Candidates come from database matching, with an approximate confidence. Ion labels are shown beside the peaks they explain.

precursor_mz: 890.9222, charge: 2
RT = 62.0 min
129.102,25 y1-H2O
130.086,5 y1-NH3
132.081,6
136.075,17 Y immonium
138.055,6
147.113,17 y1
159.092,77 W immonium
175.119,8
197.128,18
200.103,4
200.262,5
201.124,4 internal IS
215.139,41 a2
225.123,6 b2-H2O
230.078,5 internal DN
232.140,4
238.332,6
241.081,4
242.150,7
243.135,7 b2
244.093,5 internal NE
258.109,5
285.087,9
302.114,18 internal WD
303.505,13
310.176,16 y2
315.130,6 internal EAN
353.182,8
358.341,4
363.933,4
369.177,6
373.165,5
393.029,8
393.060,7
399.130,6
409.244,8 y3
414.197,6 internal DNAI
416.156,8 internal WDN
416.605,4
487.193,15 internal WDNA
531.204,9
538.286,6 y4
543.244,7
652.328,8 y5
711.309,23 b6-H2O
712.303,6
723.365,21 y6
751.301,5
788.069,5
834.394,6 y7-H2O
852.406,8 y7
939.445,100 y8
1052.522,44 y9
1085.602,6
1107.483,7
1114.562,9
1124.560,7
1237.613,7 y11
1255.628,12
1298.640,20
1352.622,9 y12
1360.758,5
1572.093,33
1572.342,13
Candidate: EIWDNAISEANEVYK
How sure: very high, 99%
Modifications: none; Formula: C79H117N19O28; Monoisotopic mass: 1779.8315 Da; Error: -1.0 ppm; Share of listed intensity explained: 64%; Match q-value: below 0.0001; Observed mass: 1779.830 Da; Order not fixed by the main ion series: E1-I2, N5-A6

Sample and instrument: Organism: Schistosoma mansoni. Sample conditions: material: esophageal fragment; time: adult, 45 days after mouse infection. Protein cleavage by trypsin.